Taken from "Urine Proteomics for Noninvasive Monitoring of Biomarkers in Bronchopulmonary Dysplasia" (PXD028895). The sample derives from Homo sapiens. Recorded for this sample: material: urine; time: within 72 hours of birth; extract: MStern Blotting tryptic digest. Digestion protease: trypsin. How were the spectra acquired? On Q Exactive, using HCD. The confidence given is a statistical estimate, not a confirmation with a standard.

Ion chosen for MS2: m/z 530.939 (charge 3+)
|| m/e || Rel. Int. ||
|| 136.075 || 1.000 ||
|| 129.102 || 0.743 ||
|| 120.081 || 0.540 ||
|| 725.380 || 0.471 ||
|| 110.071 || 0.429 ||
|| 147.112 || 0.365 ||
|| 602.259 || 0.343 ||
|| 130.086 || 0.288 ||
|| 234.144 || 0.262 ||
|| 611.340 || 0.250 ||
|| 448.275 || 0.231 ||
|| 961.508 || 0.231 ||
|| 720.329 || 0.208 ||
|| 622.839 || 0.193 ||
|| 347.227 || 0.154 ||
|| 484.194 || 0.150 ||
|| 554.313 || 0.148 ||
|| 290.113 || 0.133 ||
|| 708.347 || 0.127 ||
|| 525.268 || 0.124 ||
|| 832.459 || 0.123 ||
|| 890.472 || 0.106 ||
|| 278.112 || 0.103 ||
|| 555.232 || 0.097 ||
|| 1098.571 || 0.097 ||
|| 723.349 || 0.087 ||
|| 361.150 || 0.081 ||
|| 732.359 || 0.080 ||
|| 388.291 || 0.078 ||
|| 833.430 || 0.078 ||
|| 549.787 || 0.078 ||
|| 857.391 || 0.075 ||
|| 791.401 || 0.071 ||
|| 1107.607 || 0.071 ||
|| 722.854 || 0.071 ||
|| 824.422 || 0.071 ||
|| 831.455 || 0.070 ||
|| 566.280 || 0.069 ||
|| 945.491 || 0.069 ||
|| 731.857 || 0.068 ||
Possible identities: {"(fo)-GNFHAVYRDDLKK": "35%"}
Matched peaks: 136.075 is imm. Y | 129.102 is y1-H2O | 120.081 is imm. F | 110.071 is imm. H | 147.112 is y1 | 602.259 is b10 2+ | 130.086 is y1-NH3 | 622.839 is y10 2+ | 484.194 is b4 | 554.313 is y9 2+ | 525.268 is parent-NH3 3+ | 555.232 is b5 | 723.349 is b12 2+ 13C | 388.291 is y3 | 1107.607 is y9 | 722.854 is b12 2+